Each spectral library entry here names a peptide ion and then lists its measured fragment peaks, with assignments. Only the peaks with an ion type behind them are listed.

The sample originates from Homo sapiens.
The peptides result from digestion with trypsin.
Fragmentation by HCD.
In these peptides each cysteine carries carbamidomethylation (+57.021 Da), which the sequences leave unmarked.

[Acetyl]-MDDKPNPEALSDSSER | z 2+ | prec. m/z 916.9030
146.063:22 [a1], 174.058:40 [b1], 175.119:30 [y1], 289.085:21 [b2], 298.139:11 [PEA internal]
323.134:51 [NPE-H2O internal], 341.145:42 [NPE internal], 359.156:19 [DDK internal], 391.192:10 [y3], 404.110:7 [b3]
438.198:13 [PNPE internal], 460.211:6 [y4-H2O], 478.224:100 [y4], 514.195:13 [b4-H2O], 545.754:21 [y10++]
593.252:12 [y5], 622.319:9 [PNPEAL internal], 629.257:13 [b5], 680.283:41 [y6], 715.348:21 [y13++]
726.277:9 [b6-NH3], 743.300:13 [b6], 793.366:31 [y7]
Certainty: 99%

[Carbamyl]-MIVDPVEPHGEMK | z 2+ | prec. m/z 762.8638
129.103:2 [y1-H2O], 147.059:18 [a1], 147.113:3 [y1], 169.134:6 [PV-CO internal], 175.054:90 [b1]
185.165:5 [IV-CO internal], 197.128:6 [PV internal], 213.160:4 [IV internal], 215.102:2 [VD internal], 235.119:2 [PH internal]
260.143:9 [a2], 278.153:6 [y2], 288.138:67 [b2], 312.155:3 [VDP internal], 326.171:8 [PVE internal]
328.187:15 [IVD internal], 359.213:2 [a3], 387.206:11 [b3], 421.184:4 [EPHG internal], 441.198:3 [DPVE internal]
464.218:9 [y4], 502.235:2 [b4], 512.251:25 [y9++], 552.227:3 [PHGEM internal], 560.281:4 [PVEPH internal]
569.761:5 [y10++], 601.277:6 [y5], 680.316:5 [y6-H2O], 698.330:62 [y6], 809.359:8 [y7-H2O]
827.374:15 [y7], 926.443:7 [y8], 1005.476:5 [y9-H2O], 1023.494:100 [y9], 1043.491:2 [b9-H2O]
1120.515:4 [y10-H2O], 1138.521:48 [y10], 1237.591:20 [y11], 1350.680:2 [y12]
Certainty: 99%

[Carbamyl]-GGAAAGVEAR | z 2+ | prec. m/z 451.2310
101.035:11 [b1], 158.057:71 [b2], 158.092:6 [y1-NH3], 175.120:14 [y1], 201.099:21 [a3]
229.094:100 [b3], 246.158:33 [y2], 300.132:31 [b4], 371.167:6 [b5], 375.200:15 [y3]
474.268:8 [y4], 531.291:93 [y5], 602.329:89 [y6], 673.367:72 [y7], 744.400:6 [y8]
Certainty: 99%

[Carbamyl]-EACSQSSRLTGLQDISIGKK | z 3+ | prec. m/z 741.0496
173.056:65 [b1], 186.124:11 [GK internal], 232.075:11 [AC internal], 244.093:32 [b2], 332.229:18 [y3]
404.124:9 [b3], 445.314:9 [y4], 532.345:23 [y5], 645.433:33 [y6], 660.015:14 [y18+++]
714.933:5 [y13++], 758.453:18 [y14++], 760.460:38 [y7], 801.962:46 [y15++], 857.482:19 [y16-NH3++]
865.996:36 [y16++], 871.489:11 [y8-NH3], 888.516:28 [y8], 900.996:10 [y17-NH3++], 909.508:80 [y17++]
910.008:100 [y17++ M+1], 949.396:20 [b8], 980.506:8 [y18-H2O++], 989.527:33 [y18++], 990.025:47 [y18++ M+1]
1001.600:9 [y9], 1025.046:74 [y19++], 1058.623:34 [y10], 1062.466:10 [b9], 1159.675:12 [y11]
1163.531:13 [b10], 1220.521:17 [b11], 1333.614:12 [b12]
Certainty: 99%